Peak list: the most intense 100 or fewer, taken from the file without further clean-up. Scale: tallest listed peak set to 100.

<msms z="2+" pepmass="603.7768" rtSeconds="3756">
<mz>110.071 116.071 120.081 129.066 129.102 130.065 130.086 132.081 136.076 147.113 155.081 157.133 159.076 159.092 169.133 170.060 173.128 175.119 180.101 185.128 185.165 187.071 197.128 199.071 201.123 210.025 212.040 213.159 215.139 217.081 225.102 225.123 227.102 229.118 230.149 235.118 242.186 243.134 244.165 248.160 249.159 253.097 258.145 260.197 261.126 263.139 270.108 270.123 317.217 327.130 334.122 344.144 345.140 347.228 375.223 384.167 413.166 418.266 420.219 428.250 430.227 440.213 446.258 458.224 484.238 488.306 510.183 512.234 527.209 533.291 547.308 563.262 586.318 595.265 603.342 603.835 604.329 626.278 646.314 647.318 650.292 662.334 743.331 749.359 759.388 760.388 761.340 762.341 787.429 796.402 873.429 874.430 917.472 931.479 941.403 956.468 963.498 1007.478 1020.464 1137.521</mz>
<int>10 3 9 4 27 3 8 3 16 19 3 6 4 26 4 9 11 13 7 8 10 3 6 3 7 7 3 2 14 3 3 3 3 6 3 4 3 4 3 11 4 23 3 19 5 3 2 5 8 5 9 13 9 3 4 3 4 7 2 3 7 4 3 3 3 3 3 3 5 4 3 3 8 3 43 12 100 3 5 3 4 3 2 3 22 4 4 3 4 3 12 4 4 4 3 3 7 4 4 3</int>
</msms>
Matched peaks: 147.113 = y1, 347.228 = y3, 418.266 = y4, 533.291 = y5, 662.334 = y6, 759.388 = y7, 873.429 = y8, 1020.464 = y9, 334.122 = b2, 129.102 = y1-H2O, 130.086 = y1-NH3, 258.145 = y5-H2O++, 956.468 = y9-CH4SO, 270.123 = b2-CH4SO, 384.167 = b3-CH4SO, 527.209 = b4-H2O, 595.265 = precursor-NH3++, 413.166 = internal PQ(+0.98)DA, 159.092 = immonium W, 760.388 = y7 iso1, 874.430 = y8 iso1
Candidates:
1. WM(+15.99)NPQ(+0.98)DAISK	90%
2. WM(+15.99)NPQ(+0.98)DASIK	5%
Two adjacent residues could be the other way round.
Formula: C52H79N13O18S
Mass error: +0.3 ppm
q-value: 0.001
Measured neutral mass: 1205.539 Da
Residues the ladder does not order: I8-S9

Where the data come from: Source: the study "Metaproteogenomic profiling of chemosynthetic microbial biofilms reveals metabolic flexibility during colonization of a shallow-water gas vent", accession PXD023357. Metaproteogenomic study of filamentous chemosynthetic microbial biofilms at a shallow-water CO2/H2S gas vent, comparing a young biofilm (grown 4 days on glass slides) with an established filament community on rocks. One sample of each stage was analysed by label-free metaproteomics, with metagenomes used for protein identification. Sample details: organism: microbial mat metagenome (Epsilon- and Gammaproteobacteria); material: filamentous microbial biofilm; setting: shallow-water marine gas vent, about 3 m depth; extract: total protein, Laemmli buffer and urea, in-gel trypsin digest; method: label-free nanoLC-MS/MS, C18, Q Exactive HF, data-dependent acquisition. Digestion protease: trypsin.